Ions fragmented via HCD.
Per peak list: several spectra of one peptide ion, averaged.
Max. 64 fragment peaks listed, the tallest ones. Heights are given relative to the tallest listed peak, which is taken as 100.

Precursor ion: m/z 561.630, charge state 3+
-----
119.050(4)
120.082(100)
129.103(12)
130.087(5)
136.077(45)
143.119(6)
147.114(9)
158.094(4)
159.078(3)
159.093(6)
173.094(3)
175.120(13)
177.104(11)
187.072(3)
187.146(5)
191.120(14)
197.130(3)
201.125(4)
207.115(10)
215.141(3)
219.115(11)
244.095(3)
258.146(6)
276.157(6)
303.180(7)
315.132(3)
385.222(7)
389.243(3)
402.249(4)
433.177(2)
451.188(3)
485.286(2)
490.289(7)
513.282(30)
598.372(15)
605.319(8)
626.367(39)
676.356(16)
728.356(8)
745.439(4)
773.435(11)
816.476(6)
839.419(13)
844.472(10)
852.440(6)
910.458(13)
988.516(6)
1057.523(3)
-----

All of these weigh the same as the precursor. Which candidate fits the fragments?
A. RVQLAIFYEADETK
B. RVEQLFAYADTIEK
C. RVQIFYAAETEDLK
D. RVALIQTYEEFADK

RVEQLFAYADTIEK, candidate B. Matches (b and y ions) = 1 for A, 14 for B, 2 for C and 2 for D.

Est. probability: 0.99
Fragment assignments:
- b2-NH3²⁺, 120.082
- Y immonium, 136.077
- b5, 626.367
- b4, 513.282
- y6, 676.356
- a5, 598.372
- internal-FA-CO, 191.120
- y7, 839.419
- y8, 910.458
- y1-H2O, 129.103
- b6, 773.435
- internal-FA, 219.115
- b7, 844.472
- y1, 147.114
- y5, 605.319
- b3, 385.222
- y4, 490.289
- y2-H2O, 258.146
- y2, 276.157
- a7, 816.476
- y1-NH3, 130.087
- internal-TI-CO, 187.146
- a6, 745.439
- internal-TI-H2O, 197.130
- internal-AD-CO, 159.078
- y3, 389.243
- internal-TI, 215.141
- internal-AD, 187.072
- y9, 1057.523
- internal-YADT, 451.188
- a4, 485.286